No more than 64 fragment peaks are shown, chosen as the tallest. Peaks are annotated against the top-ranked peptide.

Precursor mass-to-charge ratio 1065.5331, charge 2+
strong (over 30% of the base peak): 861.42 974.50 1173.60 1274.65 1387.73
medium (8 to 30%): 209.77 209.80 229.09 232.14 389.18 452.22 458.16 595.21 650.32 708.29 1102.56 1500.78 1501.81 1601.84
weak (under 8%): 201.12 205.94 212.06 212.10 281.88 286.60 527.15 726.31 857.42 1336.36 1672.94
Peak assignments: {"y2": 232.14, "y4": 452.22, "y6": 650.32, "y8": 861.42, "y9": 974.50, "y10": 1102.56, "y11": 1173.60, "y12": 1274.65, "y13": 1387.73, "b2": 229.09, "b4": 458.16, "b2-17": 212.06, "b7-17": 726.31, "internal PN": 212.10}
Likeliest peptide: NNNDATLLTAQLPNPTGYGR
How sure: 99%
Mods: none
Elemental formula: C90H144N28O32
Theoretical neutral mass: 2129.0501 Da
Error: +0.7 ppm
Explained intensity: 77%
Bond coverage: 11 of 19
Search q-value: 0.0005
Measured neutral mass: 2129.052 Da
Residues the ladder does not order: N3-D4, A5-L7, P13-N14, P15-T16, G17-Y18, G19-R20

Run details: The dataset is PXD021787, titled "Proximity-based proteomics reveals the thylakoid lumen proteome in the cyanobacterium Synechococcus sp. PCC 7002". Species in the dataset: Synechococcus sp. and Picosynechococcus sp. PCC 7002. Conditions of this sample: strain: PCC 7002; material: cells; medium: A+ medium, 37 °C, continuous light; treatment: biotin-phenol 2.5 mM 30 min then H2O2 10 mM 1 min (APEX2 labelling); extract: streptavidin enrichment of biotinylated proteins, on-bead trypsin digest. enzyme=trypsin. Acquisition instrument: Q Exactive HF-X. Fragment peaks have been charge-reduced to 1+ wherever their charge could be determined.